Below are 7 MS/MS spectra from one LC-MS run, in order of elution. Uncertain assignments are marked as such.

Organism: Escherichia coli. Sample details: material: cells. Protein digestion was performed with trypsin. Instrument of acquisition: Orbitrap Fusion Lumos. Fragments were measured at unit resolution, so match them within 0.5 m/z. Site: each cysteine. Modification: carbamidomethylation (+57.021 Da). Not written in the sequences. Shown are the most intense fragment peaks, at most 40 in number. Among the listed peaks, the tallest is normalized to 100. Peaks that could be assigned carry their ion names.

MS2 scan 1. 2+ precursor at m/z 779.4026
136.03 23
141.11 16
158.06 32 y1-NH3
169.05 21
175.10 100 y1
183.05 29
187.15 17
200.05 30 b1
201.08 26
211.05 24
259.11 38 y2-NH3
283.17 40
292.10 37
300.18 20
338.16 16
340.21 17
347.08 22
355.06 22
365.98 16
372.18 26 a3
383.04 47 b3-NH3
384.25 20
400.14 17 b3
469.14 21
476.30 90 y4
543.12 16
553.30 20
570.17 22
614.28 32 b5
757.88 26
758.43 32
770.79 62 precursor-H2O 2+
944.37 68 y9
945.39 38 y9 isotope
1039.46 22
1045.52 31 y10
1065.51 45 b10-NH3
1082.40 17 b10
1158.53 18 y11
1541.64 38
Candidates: {"[Carbamyl]-RAEITPANADTVTR": "tentative, 40%"}

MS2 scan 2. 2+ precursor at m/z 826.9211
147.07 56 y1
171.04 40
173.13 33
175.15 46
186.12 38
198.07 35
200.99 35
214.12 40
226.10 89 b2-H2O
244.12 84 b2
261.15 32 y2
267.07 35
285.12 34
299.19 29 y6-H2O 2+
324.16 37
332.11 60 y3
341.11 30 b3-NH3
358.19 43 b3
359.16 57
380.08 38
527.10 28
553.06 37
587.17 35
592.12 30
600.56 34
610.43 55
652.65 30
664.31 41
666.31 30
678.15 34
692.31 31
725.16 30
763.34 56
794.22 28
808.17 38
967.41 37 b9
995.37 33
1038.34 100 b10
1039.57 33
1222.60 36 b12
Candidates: {"[Carbamyl]-TVNAGHETNALAVANK": "good, 85%"}

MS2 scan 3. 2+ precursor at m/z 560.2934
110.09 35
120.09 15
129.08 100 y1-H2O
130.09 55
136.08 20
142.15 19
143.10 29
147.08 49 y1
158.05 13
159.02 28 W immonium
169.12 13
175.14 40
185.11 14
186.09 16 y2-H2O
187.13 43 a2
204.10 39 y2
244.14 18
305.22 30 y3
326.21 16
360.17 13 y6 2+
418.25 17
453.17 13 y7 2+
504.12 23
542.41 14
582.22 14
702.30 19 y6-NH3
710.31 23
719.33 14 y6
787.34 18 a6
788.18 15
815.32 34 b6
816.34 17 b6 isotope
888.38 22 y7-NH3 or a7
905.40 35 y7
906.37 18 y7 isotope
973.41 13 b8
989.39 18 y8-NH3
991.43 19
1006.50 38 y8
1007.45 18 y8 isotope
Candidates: {"LTWREETGK": "firm, 99%"}

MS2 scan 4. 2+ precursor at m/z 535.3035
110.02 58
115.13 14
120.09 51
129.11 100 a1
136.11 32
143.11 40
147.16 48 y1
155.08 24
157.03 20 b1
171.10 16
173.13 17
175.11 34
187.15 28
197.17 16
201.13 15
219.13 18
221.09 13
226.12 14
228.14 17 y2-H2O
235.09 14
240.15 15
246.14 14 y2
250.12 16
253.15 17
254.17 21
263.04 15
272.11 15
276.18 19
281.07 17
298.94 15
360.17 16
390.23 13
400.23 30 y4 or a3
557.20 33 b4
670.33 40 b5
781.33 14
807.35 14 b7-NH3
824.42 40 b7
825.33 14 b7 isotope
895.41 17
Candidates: {"[Carbamyl]-LRDELPGVK": "speculative, 30%"}

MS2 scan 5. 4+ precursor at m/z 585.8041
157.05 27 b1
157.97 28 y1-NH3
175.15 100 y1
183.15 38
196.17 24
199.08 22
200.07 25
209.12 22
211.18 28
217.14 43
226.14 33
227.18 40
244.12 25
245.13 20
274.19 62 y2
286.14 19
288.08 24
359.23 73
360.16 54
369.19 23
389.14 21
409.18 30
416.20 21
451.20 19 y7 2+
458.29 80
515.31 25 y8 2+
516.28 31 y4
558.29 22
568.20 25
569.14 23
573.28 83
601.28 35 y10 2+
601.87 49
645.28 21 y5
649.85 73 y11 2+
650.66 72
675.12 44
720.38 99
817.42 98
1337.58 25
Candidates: {"[Carbamyl]-IKHEIGSAYPGDEVREIEVR": "good, 85%"}

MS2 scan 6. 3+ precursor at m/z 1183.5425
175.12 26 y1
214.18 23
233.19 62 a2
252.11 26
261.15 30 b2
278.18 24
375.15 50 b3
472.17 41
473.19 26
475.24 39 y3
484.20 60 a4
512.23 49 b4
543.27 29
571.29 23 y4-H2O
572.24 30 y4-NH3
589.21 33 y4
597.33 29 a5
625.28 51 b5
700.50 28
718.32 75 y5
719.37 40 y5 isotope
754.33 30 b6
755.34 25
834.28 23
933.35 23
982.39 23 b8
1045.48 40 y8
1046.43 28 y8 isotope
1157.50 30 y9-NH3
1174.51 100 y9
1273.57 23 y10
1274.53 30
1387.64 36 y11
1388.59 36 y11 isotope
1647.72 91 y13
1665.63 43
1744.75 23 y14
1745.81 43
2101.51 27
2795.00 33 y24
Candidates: {"LFNHLENNQSQSN[Deamidated]GGYPPYNVELVDENHYR": "fair, 70%", "LFNHLENNQSQSNGGYPPYN[Deamidated]VELVDENHYR": "speculative, 5%"}
The site of the modification is ambiguous.

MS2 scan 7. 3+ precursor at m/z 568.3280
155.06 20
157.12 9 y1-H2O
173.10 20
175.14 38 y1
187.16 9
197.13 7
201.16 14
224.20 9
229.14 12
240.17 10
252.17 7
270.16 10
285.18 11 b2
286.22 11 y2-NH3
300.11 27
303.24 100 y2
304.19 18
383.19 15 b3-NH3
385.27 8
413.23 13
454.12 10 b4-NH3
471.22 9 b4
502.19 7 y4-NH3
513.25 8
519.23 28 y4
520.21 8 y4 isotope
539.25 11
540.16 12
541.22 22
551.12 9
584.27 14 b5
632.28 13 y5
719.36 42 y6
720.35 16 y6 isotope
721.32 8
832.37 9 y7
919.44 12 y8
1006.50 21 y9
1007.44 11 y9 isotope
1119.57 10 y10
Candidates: {"[Carbamyl]-KIDAIISSLSITDKR": "good, 90%"}